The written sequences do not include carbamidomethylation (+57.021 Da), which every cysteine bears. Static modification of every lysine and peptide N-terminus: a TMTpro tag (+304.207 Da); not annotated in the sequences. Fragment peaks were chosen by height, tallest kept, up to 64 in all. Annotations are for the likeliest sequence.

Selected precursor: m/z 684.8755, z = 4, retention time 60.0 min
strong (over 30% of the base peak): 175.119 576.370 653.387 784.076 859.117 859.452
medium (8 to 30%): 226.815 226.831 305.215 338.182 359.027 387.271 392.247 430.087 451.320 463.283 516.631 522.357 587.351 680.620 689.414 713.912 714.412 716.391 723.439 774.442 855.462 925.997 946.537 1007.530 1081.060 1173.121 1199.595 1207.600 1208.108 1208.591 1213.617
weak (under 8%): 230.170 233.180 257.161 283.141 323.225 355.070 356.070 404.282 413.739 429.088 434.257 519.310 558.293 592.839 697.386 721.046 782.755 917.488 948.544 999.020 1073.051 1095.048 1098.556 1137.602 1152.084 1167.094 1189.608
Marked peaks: y1 +R at 175.12, y3 +IV at 387.27, y5 +AE at 587.35, y6 +E at 716.39, y9(2+) +QRD at 558.29, y10(2+) +K at 774.44, y10(3+) at 516.63, y13(2+) +TSD at 926.00, y14(2+) +Y at 1007.53, y15(2+) +F at 1081.06, y15(3+) at 721.05, y16(2+) +I at 1137.60, y17(2+) +A at 1173.12, b1 +S at 392.25, b2 +A at 463.28, b3 +I at 576.37, b4 +F at 723.44, b8 at 1189.61, b15(3+) at 784.08, y2-NH3 at 257.16, y9-NH3 at 1098.56, y13-NH3(2+) at 917.49, y14-NH3(2+) at 999.02, b15-NH3(2+) at 1167.09, precursor-NH3(4+) at 680.62, intact tag at 305.22
Call: SAIFYTSDKQRDEAEIVR
Reliability: 99%
Also possible: none close
Modifications: only the fixed ones; Error: -0.4 ppm; Bond coverage: 11 of 17; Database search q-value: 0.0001; Protein: Peptide methionine sulfoxide reductase MsrA (msrA, Q6MP12); Residues: 130-147; Order not fixed by the main ion series: T6-D8, Q10-D12, A14-E15, I16-V17

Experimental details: Origin (species): Bdellovibrio bacteriovorus HD100. Conditions of this sample: strain: HD100 and K-12 MG1655; material: cell pellet; genotype: wild type; medium: Ca/HEPES buffer. Protease: trypsin. The instrument was Orbitrap Fusion Lumos.